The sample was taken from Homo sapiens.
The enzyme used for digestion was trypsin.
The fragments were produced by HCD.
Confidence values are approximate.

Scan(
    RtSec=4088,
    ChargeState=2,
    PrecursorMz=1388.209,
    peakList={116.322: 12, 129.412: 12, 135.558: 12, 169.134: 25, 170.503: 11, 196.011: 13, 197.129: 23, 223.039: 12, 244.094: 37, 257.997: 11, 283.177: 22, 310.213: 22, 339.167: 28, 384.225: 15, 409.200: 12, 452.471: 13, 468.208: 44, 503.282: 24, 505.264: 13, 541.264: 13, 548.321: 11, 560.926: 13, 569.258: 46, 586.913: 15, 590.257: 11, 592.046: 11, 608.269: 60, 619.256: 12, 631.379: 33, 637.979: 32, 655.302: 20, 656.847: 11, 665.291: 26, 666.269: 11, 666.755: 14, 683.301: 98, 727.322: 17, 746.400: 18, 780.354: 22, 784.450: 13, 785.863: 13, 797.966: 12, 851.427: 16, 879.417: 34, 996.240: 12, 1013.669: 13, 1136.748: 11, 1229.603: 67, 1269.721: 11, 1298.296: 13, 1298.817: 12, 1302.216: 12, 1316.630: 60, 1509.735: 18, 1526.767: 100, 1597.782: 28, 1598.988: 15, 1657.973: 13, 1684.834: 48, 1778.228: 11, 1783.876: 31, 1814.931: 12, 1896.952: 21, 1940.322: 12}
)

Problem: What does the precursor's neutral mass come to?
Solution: That works out to 2774.403 Da: (m/z − 1.00728) × 2.

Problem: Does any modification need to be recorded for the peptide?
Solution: Yes, as follows: cyclisation to pyroglutamate on the N-terminus.

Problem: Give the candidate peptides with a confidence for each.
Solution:
#1 [-17.0265]-QLNETGGPVLVSAPISPEEQDKLENK (prob. 99%)

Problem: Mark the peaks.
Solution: {"y13": 1526.767, "b7": 683.301, "y10": 1229.603, "y11": 1316.630, "b6-18": 608.269, "y15": 1684.834, "b5": 569.258, "b4": 468.208, "int. NE": 244.094, "b9": 879.417, "y5": 631.379, "y16": 1783.876, "y14": 1597.782, "b3": 339.167, "b7-18": 665.291, "y4": 503.282, "a2": 197.129, "int. PVL": 310.213, "b8": 780.354, "a7": 655.302, "y13-17": 1509.735, "y6": 746.400, "int. PEEQDK": 727.322, "a9": 851.427, "a5": 541.264, "b7-17": 666.269}

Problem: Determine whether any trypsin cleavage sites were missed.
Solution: Yes, 1: after K22.